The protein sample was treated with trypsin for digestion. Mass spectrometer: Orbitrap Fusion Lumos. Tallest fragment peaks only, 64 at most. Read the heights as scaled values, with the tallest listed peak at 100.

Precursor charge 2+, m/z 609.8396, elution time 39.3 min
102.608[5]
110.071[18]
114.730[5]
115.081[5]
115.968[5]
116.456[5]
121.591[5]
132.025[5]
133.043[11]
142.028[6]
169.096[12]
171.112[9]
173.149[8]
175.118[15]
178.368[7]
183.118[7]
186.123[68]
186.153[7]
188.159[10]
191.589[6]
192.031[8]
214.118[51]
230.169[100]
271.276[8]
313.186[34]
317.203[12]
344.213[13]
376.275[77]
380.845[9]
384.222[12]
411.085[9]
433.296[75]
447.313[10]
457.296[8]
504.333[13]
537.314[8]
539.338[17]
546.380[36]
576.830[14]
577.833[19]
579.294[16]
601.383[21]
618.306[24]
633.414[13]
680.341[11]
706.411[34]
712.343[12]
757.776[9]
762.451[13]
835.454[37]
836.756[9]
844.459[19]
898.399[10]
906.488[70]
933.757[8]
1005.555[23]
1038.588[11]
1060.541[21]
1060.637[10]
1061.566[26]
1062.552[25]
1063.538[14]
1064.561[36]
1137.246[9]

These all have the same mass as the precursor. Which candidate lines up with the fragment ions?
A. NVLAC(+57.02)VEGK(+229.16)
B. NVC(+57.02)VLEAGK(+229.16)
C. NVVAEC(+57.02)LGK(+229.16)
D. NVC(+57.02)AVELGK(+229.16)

Answer: C

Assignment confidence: confident, 99%
What each peak is: 133.043 (C(cam) immonium), 171.112 (int(VA)), 186.123 (a2), 214.118 (b2), 230.169 (whole tag), 313.186 (b3), 376.275 (y1), 384.222 (b4), 433.296 (y2), 546.380 (y3), 706.411 (y4), 835.454 (y5), 906.488 (y6), 1005.555 (y7)